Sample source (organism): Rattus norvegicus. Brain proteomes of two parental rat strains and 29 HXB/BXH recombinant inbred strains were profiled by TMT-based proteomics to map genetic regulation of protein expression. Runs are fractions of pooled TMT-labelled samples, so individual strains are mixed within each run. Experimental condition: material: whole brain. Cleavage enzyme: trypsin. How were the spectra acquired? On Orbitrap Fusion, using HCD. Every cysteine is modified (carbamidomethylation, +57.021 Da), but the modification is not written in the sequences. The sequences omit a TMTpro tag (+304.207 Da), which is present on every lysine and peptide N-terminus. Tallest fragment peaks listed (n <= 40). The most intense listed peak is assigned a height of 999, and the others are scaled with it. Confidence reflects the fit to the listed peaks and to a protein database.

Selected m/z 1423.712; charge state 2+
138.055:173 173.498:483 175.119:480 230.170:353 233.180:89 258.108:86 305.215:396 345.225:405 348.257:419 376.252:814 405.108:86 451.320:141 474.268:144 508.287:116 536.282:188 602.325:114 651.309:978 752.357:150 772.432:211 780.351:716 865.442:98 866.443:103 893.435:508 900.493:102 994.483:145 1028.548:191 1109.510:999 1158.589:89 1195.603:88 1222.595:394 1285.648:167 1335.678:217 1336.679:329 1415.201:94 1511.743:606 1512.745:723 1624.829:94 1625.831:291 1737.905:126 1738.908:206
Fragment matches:
175.119 → y1
258.108 → int. EQ
305.215 → whole tag
345.225 → y3
348.257 → a1
376.252 → b1
405.108 → int. CDE
474.268 → y4
508.287 → a2
536.282 → b2
602.325 → y5
651.309 → b3
752.357 → a4
772.432 → y7
780.351 → b4
865.442 → a5
866.443 → a5 13C
893.435 → b5
900.493 → y8
994.483 → b6
1028.548 → y9
1109.510 → b7
1222.595 → b8
1285.648 → y11
1335.678 → b9
1336.679 → b9 13C
1415.201 → precursor-NH3++
1511.743 → y13
1512.745 → y13 13C
1624.829 → y14
1737.905 → y15
1738.908 → y15 13C
Putative peptide: ACDELTDILPEQEQQGLQEAVR
Probability: 0.99
Alternative assignments: none found
Formula: C113[13C]7H197N31[15N]2O44S
Monoisotopic mass: 2845.4088 Da
Explained intensity: 86%
Cleavages seen: 17 of 21
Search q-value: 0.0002
Precursor neutral mass: 2845.409 Da
Stretches of unproven order: P10-E11, Q12-E13, G16-L17, A20-V21